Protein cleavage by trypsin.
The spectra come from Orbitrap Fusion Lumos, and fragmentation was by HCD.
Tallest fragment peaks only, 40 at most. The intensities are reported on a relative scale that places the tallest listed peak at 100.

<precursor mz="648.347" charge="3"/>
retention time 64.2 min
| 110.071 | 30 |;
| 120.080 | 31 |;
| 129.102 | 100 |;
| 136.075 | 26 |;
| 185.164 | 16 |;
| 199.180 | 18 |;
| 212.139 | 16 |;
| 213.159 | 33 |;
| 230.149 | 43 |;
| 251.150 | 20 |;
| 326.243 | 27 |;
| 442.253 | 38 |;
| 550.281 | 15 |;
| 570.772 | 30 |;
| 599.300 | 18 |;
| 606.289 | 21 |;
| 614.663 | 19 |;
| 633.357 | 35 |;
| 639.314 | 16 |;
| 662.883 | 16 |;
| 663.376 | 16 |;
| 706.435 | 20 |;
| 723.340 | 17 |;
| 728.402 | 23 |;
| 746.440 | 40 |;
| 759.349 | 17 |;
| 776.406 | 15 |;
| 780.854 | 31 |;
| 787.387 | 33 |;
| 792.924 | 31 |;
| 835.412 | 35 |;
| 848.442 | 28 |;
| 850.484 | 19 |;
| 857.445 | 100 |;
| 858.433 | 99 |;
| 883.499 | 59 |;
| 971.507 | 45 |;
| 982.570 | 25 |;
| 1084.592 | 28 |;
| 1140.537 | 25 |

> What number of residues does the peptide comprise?
18 residues in total.

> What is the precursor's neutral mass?
1942.019 Da, which is the difference m/z − 1.00728 multiplied by 3.

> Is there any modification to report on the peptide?
No modification to report.

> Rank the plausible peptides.
TKEEMASALVHILQSTGK, probability 0.99

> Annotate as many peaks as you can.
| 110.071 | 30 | Imm-H;
| 120.080 | 31 | ?;
| 129.102 | 100 | y1-18;
| 136.075 | 26 | ?;
| 185.164 | 16 | LV-28 internal;
| 199.180 | 18 | ?;
| 212.139 | 16 | b2-18;
| 213.159 | 33 | LV internal;
| 230.149 | 43 | b2;
| 251.150 | 20 | HI internal;
| 326.243 | 27 | ?;
| 442.253 | 38 | y8^2+;
| 550.281 | 15 | ?;
| 570.772 | 30 | ?;
| 599.300 | 18 | b11^2+;
| 606.289 | 21 | ?;
| 614.663 | 19 | y17^3+;
| 633.357 | 35 | y6;
| 639.314 | 16 | ?;
| 662.883 | 16 | y13^2+;
| 663.376 | 16 | ?;
| 706.435 | 20 | ?;
| 723.340 | 17 | ?;
| 728.402 | 23 | y14^2+;
| 746.440 | 40 | y7;
| 759.349 | 17 | ?;
| 776.406 | 15 | b14^2+;
| 780.854 | 31 | ?;
| 787.387 | 33 | ?;
| 792.924 | 31 | y15^2+;
| 835.412 | 35 | ?;
| 848.442 | 28 | y16-18^2+;
| 850.484 | 19 | ?;
| 857.445 | 100 | y16^2+;
| 858.433 | 99 | ?;
| 883.499 | 59 | y8;
| 971.507 | 45 | ?;
| 982.570 | 25 | y9;
| 1084.592 | 28 | ?;
| 1140.537 | 25 | ?